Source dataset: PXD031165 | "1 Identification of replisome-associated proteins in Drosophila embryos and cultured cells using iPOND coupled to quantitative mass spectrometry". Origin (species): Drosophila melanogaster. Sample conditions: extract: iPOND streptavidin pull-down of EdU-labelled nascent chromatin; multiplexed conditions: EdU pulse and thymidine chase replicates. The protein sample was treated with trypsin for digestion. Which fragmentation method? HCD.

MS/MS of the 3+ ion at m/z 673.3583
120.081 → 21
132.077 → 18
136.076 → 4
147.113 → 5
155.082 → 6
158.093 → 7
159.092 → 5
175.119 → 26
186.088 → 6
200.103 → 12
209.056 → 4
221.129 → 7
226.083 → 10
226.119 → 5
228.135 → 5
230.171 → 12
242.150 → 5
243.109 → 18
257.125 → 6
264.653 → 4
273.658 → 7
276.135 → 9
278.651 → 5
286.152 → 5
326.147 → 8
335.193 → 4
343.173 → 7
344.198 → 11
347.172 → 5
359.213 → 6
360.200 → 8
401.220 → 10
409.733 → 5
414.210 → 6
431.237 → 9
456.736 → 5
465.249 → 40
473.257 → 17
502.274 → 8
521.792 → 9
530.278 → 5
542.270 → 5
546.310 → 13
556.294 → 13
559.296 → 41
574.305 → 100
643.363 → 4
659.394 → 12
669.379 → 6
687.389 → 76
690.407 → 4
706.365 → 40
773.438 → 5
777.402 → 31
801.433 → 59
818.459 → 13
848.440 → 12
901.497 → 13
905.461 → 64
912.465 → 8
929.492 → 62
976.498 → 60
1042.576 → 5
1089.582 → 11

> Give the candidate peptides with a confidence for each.
(tmt)-ENTLNQLAGAAFGAAGQR, confident, 99%

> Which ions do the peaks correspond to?
y_1 (175.119) | y_3 (360.200) | y_4 (431.237) | y_5 (502.274) | y_6 (559.296) | y_7 (706.365) | y_8 (777.402) | y_9 (848.440) | y_10 (905.461) | y_11 (976.498) | y_12 (1089.582) | b_1 (359.213) | b_2 (473.257) | b_3 (574.305) | b_4 (687.389) | b_5 (801.433) | b_6 (929.492) | b_7 (1042.576) | y_1-NH3 (158.093) | y_2-NH3 (286.152) | y_3-NH3 (343.173) | y_4-NH3 (414.210) | y_6-NH3 (542.270) | b_3-H2O (556.294) | b_4-H2O (669.379) | b_6-NH3 (912.465) | a_3 (546.310) | a_4 (659.394) | a_5 (773.438) | a_6 (901.497) | int(GQ) (186.088) | int(AGA) (200.103) | int(LN) (228.135) | int(QL) (242.150) | int(NQ) (243.109) | int(AGQ) (257.125) | int(AFG) (276.135) | int(GAAF) (347.172) | F immonium (120.081) | tag ion (230.171)